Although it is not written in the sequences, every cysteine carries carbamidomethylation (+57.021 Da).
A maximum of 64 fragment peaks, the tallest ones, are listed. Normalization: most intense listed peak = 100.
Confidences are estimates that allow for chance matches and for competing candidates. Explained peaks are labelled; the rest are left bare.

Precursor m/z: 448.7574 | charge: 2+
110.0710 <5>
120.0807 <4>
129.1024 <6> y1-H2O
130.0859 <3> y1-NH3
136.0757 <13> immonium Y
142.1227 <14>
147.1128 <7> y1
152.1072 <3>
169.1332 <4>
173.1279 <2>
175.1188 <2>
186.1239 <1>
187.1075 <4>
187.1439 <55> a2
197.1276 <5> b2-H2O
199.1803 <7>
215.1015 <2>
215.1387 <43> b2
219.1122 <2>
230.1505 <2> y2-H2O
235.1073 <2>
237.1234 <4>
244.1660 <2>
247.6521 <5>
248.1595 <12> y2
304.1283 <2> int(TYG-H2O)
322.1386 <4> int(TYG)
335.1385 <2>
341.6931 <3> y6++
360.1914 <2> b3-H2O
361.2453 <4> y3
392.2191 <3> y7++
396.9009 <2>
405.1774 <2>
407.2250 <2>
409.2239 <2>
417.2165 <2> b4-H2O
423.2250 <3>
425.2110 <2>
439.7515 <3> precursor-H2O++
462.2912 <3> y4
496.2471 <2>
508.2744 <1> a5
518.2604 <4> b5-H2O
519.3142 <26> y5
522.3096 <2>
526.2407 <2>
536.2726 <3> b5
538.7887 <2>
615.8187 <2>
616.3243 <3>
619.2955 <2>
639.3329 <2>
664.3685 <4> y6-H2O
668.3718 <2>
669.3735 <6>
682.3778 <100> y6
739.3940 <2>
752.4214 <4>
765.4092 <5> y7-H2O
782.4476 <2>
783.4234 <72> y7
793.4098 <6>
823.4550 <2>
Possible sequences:
#1 ITYGTITK (almost certain)
Explained intensity: 77%
Cleavages seen: 7 of 7

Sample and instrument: Conditions of this sample: run type: standard. Precursors were fragmented using HCD. The peptides are synthetic standards.